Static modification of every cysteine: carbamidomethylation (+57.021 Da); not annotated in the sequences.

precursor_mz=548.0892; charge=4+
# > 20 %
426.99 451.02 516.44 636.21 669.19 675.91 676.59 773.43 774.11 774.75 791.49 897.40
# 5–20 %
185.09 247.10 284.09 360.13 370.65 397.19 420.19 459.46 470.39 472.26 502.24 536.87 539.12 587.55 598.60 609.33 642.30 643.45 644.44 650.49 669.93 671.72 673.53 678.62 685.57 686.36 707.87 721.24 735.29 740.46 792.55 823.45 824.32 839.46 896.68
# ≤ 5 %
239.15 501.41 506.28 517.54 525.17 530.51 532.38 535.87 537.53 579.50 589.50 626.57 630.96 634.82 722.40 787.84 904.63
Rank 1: ALVLFVPVPALSAYHK(+4)VQTK(+4)
Est. probability: 90%
Modifications: a SILAC label on K16 and a SILAC label on K20 | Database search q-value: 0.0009 | Protein: Small ribosomal subunit protein eS7B (RPS7B, P48164)
Labelled peaks: 185.09: b2; 284.09: b3; 397.19: b4; 451.02: y12^3; 516.44: y14^3; 636.21: y17^3; 643.45: b6; 644.44: b6 13C; 669.19: y18^3; 675.91: y12^2; 721.24: b14^2; 740.46: b7; 774.11: y14^2; 823.45: y15^2; 839.46: b8; 896.68: b17-H2O^2; 897.40: y16^2

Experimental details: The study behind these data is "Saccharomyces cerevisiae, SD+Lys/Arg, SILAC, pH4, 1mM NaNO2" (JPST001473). Sample from Saccharomyces cerevisiae. Conditions of this sample: material: whole cells; medium: SD medium pH 4.0 with arginine and lysine; time: 1 h; extract: SDS-PAGE gel slice, trypsin digest; silac mix: light untreated control and heavy 1 mM NaNO2. Enzyme used for proteolysis: trypsin. The spectra come from LTQ Orbitrap, and fragmentation was by CID. MS2 resolution: low (0.5 m/z tolerance).